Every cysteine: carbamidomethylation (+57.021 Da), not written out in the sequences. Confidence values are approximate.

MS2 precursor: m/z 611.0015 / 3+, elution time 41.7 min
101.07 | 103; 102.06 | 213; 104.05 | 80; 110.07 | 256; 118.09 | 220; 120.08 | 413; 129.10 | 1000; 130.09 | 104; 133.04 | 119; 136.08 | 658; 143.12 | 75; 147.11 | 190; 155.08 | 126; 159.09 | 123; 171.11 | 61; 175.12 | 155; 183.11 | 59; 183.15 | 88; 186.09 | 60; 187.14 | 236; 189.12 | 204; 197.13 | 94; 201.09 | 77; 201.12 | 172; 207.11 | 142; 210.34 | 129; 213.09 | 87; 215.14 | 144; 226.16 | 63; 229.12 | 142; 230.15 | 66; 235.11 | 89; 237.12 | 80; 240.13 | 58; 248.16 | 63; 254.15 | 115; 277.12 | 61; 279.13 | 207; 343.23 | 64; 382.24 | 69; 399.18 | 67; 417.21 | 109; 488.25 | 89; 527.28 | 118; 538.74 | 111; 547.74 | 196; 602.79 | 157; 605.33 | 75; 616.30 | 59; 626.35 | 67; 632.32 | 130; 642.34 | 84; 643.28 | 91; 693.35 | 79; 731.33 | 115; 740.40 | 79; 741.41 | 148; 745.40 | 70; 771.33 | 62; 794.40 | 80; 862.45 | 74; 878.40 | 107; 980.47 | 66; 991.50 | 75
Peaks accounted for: 118.09 (y1+), 189.12 (y2+), 605.33 (y6+), 991.50 (y9+), 215.14 (b2+), 343.23 (b3+), 642.34 (b6+), 741.41 (b7+), 740.40 (b14++), 171.11 (y2-H2O+), 197.13 (b2-H2O+), 187.14 (a2+), 254.15 (int PGV), 382.24 (int KPGV), 399.18 (int PDSV), 417.21 (int PGVY), 488.25 (int PGVYA), 102.06 (Imm-E), 136.08 (Imm-Y)
Best match: TIKPDSVVEEKPGVYAV
Confidence in the match: 99%
Alternative assignments: none
Modifications: none | Molecular formula: C83H135N19O27 | Calculated mass: 1829.9775 Da | Bond coverage: 9 of 16 | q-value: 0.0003 | Neutral mass: 1829.983 Da

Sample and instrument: Origin (species): Actinia fragacea. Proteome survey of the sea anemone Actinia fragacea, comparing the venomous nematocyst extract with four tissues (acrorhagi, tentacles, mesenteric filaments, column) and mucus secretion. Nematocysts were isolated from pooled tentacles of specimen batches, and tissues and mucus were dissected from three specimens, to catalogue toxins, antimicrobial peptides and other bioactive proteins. The sample: extract: SDT buffer protein extract, trypsin digest. Digest: trypsin. Acquired on Q Exactive HF with HCD.